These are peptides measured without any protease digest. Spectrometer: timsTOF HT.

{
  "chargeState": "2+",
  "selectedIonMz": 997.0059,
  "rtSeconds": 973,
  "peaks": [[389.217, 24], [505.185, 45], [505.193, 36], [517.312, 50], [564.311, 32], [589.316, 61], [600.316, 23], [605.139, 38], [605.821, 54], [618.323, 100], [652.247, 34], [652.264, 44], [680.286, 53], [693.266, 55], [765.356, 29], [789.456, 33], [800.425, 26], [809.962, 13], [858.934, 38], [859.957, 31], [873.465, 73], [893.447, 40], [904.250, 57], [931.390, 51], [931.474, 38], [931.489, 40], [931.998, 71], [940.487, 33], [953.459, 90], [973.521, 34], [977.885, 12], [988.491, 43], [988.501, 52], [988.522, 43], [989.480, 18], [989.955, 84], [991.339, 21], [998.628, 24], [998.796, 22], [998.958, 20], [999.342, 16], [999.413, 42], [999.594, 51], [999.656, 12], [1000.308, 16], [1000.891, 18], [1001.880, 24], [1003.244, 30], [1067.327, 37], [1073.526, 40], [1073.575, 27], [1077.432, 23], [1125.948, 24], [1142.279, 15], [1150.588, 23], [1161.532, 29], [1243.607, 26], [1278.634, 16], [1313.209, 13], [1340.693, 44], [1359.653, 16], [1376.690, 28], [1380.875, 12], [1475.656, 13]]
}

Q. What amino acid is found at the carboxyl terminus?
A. Asparagine, written N.

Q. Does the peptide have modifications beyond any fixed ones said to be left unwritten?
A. No modifications to list.

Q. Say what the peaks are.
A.
* 505.185 = y4
* 652.264 = y5
* 765.356 = y6
* 893.447 = y7
* 1278.634 = y10
* 858.934 = y14++
* 618.323 = b5
* 873.465 = b14++
* 600.316 = b5-H2O
* 605.821 = b10-H2O++
* 800.425 = b13-NH3++
* 988.491 = parent-NH3++
* 389.217 = int(LFQ)
* 517.312 = int(QKLF)

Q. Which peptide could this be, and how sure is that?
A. FENKVPEKQKLFQEDN [99%]

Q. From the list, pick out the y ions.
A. y4, y5, y6, y7, y10 and y14.

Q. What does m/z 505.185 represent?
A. It is y4 at m/z 505.185: the last 4 residues (QEDN), charge 1+.